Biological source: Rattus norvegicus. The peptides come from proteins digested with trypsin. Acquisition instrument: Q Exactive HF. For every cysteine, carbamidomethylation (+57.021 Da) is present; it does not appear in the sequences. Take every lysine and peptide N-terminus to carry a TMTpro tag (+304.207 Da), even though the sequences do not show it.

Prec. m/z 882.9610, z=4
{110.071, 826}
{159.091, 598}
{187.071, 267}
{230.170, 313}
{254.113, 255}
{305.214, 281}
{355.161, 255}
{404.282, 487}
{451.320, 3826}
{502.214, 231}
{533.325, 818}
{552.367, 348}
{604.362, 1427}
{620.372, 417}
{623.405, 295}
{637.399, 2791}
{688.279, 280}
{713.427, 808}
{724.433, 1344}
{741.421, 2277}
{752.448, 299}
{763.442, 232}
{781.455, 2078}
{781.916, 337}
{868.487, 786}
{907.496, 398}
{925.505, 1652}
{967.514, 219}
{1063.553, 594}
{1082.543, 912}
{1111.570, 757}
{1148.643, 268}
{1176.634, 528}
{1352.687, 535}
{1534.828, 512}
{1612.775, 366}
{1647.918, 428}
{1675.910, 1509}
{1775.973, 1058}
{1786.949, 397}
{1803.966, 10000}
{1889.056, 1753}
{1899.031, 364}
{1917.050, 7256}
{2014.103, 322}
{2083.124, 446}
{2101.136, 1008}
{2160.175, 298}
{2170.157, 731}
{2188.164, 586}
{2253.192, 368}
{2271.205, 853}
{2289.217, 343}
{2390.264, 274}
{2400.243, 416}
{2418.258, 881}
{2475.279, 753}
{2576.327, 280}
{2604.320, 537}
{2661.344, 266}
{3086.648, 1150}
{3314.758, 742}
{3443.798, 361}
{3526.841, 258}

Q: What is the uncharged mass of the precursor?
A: 3527.815 Da. Working: subtract the proton mass 1.00728 from the m/z, then multiply by 4.

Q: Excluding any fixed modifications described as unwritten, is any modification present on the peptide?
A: Yes, as follows: deamidation on N7.

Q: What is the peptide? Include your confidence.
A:
- VEAHPEN[Deamidated]NRPIIQIPSSTEGEGSGSWK (strong, 95%)

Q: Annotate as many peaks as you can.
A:
451.320,y1
637.399,y2
724.433,y3
781.455,y4
868.487,y5
925.505,y6
1111.570,y8
1612.775,y13
404.282,b1
533.325,b2
604.362,b3
741.421,b4
967.514,b6
1082.543,b7
1352.687,b9
781.916,b11(2+)
1675.910,b12
1803.966,b13
1917.050,b14
2014.103,b15
2101.136,b16
2188.164,b17
2289.217,b18
2418.258,b19
2475.279,b20
2604.320,b21
2661.344,b22
620.372,y2-17
763.442,y4-18
907.496,y6-18
1786.949,b13-17
1899.031,b14-18
2083.124,b16-18
2170.157,b17-18
2271.205,b18-18
2400.243,b19-18
713.427,a4
1647.918,a12
1775.973,a13
1889.056,a14
2160.175,a17
2390.264,a19
2576.327,a21
187.071,internal EG
502.214,internal PSSTE
110.071,immonium H
159.091,immonium W
305.214,cleaved tag

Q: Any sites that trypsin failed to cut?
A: Zero missed sites.

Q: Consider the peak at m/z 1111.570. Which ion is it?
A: At m/z 1111.570: y8, corresponding to the last 8 residues (GEGSGSWK), charge 1+.

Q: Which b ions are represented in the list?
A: b1, b2, b3, b4, b6, b7, b9, b11, b12, b13, b14, b15, b16, b17, b18, b19, b20, b21 and b22.